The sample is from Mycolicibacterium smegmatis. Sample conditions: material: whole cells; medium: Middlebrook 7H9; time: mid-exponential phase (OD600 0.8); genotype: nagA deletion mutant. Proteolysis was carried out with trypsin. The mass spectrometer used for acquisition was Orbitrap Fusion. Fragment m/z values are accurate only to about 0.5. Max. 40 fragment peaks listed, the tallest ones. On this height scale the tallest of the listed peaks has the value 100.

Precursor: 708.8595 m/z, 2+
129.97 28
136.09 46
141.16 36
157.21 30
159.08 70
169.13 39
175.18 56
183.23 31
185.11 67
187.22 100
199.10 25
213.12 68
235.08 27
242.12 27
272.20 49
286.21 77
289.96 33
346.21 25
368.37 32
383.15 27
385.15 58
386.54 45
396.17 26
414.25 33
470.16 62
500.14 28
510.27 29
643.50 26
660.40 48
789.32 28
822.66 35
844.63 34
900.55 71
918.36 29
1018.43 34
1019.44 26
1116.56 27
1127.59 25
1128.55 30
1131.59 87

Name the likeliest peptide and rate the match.
1. DAVLTQEALWDR [0.99]

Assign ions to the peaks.
175.18: y1, 660.40: y5, 789.32: y6, 1018.43: y8, 1131.59: y9, 187.22: b2, 286.21: b3, 1127.59: b10, 157.21: y1-H2O, 169.13: b2-H2O, 1019.44: y8 isotope